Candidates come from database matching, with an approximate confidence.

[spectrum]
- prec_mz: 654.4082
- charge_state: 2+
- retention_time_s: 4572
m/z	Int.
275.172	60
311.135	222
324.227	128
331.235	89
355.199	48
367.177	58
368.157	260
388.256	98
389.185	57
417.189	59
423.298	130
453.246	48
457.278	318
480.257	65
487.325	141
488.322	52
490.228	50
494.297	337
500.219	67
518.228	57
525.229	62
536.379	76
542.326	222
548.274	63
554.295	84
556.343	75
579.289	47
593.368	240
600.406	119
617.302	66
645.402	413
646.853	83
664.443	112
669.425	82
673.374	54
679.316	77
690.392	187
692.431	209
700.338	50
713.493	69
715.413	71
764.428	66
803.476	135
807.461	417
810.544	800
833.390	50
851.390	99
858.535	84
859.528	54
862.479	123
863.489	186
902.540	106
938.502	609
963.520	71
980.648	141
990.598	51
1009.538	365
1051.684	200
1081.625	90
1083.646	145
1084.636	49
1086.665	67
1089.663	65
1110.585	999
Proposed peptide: QQAGLPLIVLAGK
Assignment confidence: 0.99
Molecular formula: C60H106N16O16; Monoisotopic mass: 1306.7973 Da; Precursor mass error: +3.5 ppm; Share of listed intensity explained: 36%; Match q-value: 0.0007; Source protein: Cytoplasmic aconitate hydratase (ACO1, P21399); Position in protein: 760-772; Species: Homo sapiens; Residues the ladder does not order: G4-L5, A11-K13
Fragment ions:
  275.17 y3
  311.14 b3-17
  324.23 int. LPL
  367.18 b4-18
  368.16 b4-17
  388.26 y4
  423.30 int. PLIV
  480.26 b5-18
  487.33 y5
  536.38 int. PLIVL
  600.41 y6
  645.40 prec-18^2
  690.39 b7-18
  713.49 y7
  803.48 b8-18
  810.54 y8
  902.54 b9-18
  980.65 y10
  1051.68 y11
  1086.67 b11-18

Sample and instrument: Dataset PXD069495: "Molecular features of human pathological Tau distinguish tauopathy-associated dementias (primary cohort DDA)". Sample from Homo sapiens. Sample details: material: cerebral cortex; clinical group: Alzheimer disease; extract: sarkosyl-insoluble fraction. Protein digestion was performed with trypsin. Which instrument? timsTOF Pro.